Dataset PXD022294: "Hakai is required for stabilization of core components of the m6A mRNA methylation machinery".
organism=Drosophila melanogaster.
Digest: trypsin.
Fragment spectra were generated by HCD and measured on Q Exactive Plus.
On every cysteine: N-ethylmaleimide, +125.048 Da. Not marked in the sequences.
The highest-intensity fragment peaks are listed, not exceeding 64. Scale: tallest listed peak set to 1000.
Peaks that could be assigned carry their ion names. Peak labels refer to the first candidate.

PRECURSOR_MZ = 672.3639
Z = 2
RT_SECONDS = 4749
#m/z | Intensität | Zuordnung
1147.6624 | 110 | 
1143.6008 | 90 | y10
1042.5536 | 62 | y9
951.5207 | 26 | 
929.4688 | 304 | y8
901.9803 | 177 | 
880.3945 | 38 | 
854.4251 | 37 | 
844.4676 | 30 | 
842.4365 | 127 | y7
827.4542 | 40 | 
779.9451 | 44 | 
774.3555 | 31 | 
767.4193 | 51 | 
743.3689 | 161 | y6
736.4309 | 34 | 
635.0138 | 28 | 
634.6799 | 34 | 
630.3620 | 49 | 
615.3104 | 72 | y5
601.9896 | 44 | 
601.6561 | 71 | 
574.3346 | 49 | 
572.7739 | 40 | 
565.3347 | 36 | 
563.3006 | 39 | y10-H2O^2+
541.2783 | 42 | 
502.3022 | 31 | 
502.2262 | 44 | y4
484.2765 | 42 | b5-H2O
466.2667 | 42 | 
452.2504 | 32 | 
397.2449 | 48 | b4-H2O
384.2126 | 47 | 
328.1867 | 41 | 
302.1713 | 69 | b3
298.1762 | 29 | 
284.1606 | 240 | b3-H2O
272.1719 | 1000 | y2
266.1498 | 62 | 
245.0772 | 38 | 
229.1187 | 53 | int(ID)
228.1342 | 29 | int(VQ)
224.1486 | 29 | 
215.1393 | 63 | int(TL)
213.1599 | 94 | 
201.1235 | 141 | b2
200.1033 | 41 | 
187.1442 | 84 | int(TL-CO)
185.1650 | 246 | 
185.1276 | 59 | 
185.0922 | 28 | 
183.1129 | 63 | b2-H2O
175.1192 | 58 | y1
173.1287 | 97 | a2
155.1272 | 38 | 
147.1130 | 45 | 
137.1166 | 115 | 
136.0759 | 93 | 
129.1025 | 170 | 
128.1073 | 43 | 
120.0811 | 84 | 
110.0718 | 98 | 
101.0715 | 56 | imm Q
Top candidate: VTTLSVQIDDPR - very high
Modifications: none
Molecular formula: C57H98N16O21
Theoretical neutral mass: 1342.7092 Da
Mass error: +3.0 ppm
Bond coverage: 9 of 11
Species: Drosophila melanogaster
Measured neutral mass: 1342.713 Da
Residues whose order the peaks leave open: V1-T2